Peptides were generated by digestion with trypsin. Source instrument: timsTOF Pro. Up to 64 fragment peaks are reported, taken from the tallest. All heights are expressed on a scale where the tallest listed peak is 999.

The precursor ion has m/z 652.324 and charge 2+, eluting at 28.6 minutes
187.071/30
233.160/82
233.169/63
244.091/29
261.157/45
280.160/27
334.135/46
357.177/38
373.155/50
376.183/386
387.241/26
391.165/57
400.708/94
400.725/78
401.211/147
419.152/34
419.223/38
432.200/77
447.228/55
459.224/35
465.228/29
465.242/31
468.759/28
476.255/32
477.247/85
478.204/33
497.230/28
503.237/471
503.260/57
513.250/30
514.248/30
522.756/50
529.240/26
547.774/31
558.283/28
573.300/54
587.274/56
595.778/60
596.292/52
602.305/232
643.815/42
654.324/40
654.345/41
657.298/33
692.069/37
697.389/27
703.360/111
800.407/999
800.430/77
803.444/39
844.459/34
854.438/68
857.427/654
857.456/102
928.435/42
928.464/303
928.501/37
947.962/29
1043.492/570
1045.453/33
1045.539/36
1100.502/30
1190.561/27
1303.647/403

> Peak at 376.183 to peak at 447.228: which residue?
Here the gap is 71.045, a match for alanine (A) with its residue mass of 71.037.

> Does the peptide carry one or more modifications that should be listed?
Yes, record carbamidomethylation on C10.

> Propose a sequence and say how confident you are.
{"LFDAGPTVAC(cam)PR": 0.99}

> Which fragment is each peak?
| m/z | ion |
|---|---|
| 187.071 | int DA |
| 244.091 | int DAG |
| 261.157 | b2 |
| 376.183 | b3 |
| 400.708 | y7^2+ |
| 432.200 | y3 |
| 447.228 | b4 |
| 503.237 | y4 |
| 513.250 | y10-H2O^2+ |
| 529.240 | int PTVAC(cam) |
| 587.274 | y11-NH3^2+ |
| 595.778 | y11^2+ |
| 602.305 | y5 |
| 643.815 | parent-NH3^2+ |
| 703.360 | y6 |
| 800.407 | y7 |
| 854.438 | b9-H2O |
| 857.427 | y8 |
| 928.464 | y9 |
| 1043.492 | y10 |
| 1190.561 | y11 |
| 1303.647 | parent |

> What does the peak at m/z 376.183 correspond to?
m/z 376.183, ion b3, the first 3 residues (LFD), charge 1+.

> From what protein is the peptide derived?
Arginine N-succinyltransferase, beta chain (CCNA_01678, A0A0H3CA03), residues 252 to 263.

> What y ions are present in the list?
y3, y4, y5, y6, y7, y8, y9, y10 and y11.